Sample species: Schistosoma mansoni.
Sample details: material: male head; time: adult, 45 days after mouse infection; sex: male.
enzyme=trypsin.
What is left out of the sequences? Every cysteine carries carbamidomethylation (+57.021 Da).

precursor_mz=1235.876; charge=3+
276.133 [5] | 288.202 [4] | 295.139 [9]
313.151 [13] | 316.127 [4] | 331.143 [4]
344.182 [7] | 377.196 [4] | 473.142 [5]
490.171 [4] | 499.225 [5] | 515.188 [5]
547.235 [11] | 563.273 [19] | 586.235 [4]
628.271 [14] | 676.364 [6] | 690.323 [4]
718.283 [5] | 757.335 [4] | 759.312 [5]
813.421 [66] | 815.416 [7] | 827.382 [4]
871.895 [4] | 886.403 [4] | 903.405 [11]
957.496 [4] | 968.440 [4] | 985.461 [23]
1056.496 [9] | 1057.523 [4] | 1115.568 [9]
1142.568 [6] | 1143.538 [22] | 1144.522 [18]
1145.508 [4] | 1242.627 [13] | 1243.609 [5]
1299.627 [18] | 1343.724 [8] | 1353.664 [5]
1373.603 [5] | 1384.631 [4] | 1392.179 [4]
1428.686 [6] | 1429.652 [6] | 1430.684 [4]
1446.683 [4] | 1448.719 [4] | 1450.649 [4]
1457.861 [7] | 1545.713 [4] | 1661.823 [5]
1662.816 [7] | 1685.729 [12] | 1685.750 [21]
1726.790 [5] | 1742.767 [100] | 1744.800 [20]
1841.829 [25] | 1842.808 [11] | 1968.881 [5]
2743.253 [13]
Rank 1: ICGSNAEVMPSQWEFQVGPCEGVSAGDHLWMAR
Match confidence: 0.90
PTMs: only the fixed ones; Molecular formula: C159H237N45O50S4; Matched intensity: 61%; Backbone bonds with an ion: 14 of 32; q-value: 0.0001; Species: Schistosoma mansoni; Neutral mass: 3704.606 Da; Residues the ladder does not order: I1-G3, S4-Q16, P19-C20, G26-D27, M31-R33
Peaks accounted for: FQ internal = 276.13, PSQ-18 internal = 295.14, PSQ internal = 313.15, WE internal = 316.13, b(3) = 331.14, y(3) = 377.20, b(5)-17 = 515.19, y(4) = 563.27, b(6)-17 = 586.24, PSQWE internal = 628.27, y(5) = 676.36, y(6) = 813.42, y(16)^2 = 871.90, y(8)-17 = 968.44, y(8) = 985.46, y(9) = 1056.50, y(10) = 1143.54, y(11) = 1242.63, y(12) = 1299.63, y(13) = 1428.69, y(25)-17^2 = 1429.65, y(15) = 1685.75, y(16) = 1742.77, y(17) = 1841.83